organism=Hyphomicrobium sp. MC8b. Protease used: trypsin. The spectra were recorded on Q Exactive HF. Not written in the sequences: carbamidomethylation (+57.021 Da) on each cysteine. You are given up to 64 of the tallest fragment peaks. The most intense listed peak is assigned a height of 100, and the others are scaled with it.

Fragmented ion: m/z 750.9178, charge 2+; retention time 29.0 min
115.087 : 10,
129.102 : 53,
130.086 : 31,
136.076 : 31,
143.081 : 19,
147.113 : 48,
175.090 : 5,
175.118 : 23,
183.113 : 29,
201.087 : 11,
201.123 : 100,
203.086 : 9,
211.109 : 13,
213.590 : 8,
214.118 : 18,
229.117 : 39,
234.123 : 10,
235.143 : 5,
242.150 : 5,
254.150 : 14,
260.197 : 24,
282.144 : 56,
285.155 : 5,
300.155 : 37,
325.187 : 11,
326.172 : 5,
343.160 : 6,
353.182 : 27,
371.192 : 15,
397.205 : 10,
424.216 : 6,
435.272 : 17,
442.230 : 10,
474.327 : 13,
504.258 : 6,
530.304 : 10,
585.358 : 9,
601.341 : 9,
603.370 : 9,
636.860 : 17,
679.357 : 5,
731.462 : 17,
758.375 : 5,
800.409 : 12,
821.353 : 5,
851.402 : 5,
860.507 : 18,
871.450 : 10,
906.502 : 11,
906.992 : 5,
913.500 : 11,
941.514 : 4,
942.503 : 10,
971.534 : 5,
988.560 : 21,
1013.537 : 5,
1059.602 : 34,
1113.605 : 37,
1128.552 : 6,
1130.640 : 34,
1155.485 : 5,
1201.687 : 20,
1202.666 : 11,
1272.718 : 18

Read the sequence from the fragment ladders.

Precursor m/z = 750.9178, charge = 2+, neutral mass = 1499.821 Da.

y series from the C-terminal end, starting value H2O + H+ (19.018):
y1 147.113: +128.095 = K
y2 260.197: +113.084 = L/I
y4 474.327: +214.130 = a gap consistent with L/I + T
y5 603.370: +129.043 = E
y6 731.462: +128.092 = K
y7 860.507: +129.045 = E
y8 988.560: +128.053 = Q
y9 1059.602: +71.042 = A
y10 1130.640: +71.038 = A
y11 1201.687: +71.047 = A
y12 1272.718: +71.031 = A
From the last y ion up to MH+: 228.11 = a gap consistent with D + L/I, or E + V, or M + P

For the b series, read from the N-terminus and start from a proton (1.007):
b2 229.117: +228.110 = a gap consistent with D + L/I, or E + V, or M + P
b3 300.155: +71.038 = A
b4 371.192: +71.037 = A
b5 442.230: +71.038 = A
b? 1128.552: +686.322 = a gap of unknown composition
Subtracting water and the last b ion from MH+: 354.27 = a gap of unknown composition

Across the two ladders, b 1128.552 to the complement of y 474.327: 101.04 = T
Across the two ladders, b 1128.552 to the complement of y 260.197: 113.09 = L/I

So far the sequence reads {228.110}AAAAQEKETLLK, with masses in place of the unread parts. L is written for L/I.

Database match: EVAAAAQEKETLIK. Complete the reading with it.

The gap of 228.110 is EV, calculated 228.111.
Whole peptide: calculated 1499.820 Da, measured 1499.821.

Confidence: confident
Peaks accounted for:
* 115.087 = internal AA-CO
* 129.102 = y1-H2O
* 130.086 = y1-NH3
* 143.081 = internal AA
* 147.113 = y1
* 201.123 = a2
* 211.109 = b2-H2O
* 214.118 = internal AAA
* 229.117 = b2
* 242.150 = internal VAA
* 260.197 = y2
* 282.144 = b3-H2O
* 285.155 = internal AAAA
* 300.155 = b3
* 353.182 = b4-H2O
* 371.192 = b4
* 424.216 = b5-H2O
* 442.230 = b5
* 474.327 = y4
* 530.304 = y9++
* 585.358 = y5-H2O
* 601.341 = y11++
* 603.370 = y5
* 636.860 = y12++
* 731.462 = y6
* 860.507 = y7
* 971.534 = y8-NH3
* 988.560 = y8
* 1059.602 = y9
* 1113.605 = y10-NH3
* 1128.552 = b11
* 1130.640 = y10
* 1201.687 = y11
* 1272.718 = y12